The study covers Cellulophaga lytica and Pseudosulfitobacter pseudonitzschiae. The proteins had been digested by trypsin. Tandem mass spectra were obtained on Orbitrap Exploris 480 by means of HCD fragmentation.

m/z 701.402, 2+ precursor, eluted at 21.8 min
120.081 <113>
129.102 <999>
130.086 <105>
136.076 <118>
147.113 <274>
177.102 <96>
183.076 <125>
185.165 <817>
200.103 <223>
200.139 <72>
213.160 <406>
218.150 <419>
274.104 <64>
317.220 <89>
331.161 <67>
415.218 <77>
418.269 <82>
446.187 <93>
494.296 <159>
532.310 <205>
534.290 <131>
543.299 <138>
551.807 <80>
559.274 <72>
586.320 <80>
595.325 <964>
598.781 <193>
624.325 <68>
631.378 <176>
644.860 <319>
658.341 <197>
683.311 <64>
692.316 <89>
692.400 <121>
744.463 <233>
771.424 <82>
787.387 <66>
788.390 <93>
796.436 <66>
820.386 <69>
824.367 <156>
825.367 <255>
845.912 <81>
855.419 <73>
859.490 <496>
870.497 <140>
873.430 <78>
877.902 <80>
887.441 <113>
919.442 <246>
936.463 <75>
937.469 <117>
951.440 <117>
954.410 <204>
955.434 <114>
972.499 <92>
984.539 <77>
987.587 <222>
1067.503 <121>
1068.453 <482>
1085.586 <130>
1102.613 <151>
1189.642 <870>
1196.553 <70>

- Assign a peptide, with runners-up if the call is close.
  LVSDKDLVNTVAK
Assignment confidence: 99%

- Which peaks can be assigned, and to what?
  - 147.113: y1
- 218.150: y2
- 317.220: y3
- 418.269: y4
- 532.310: y5
- 631.378: y6
- 744.463: y7
- 859.490: y8
- 987.587: y9
- 494.296: y9(2+)
- 1102.613: y10
- 551.807: y10(2+)
- 1189.642: y11
- 595.325: y11(2+)
- 644.860: y12(2+)
- 213.160: b2
- 415.218: b4
- 658.341: b6
- 771.424: b7
- 870.497: b8
- 984.539: b9
- 1085.586: b10
- 543.299: b10(2+)
- 129.102: y1-18
- 130.086: y1-17
- 200.139: y2-18
- 586.320: y11-18(2+)
- 534.290: b10-18(2+)
- 185.165: a2
- 692.400: parent-18(2+)
- 331.161: SDK internal
- 446.187: SDKD internal

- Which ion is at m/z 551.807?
  At m/z 551.807: y10(2+), corresponding to the last 10 residues (DKDLVNTVAK), charge 2+.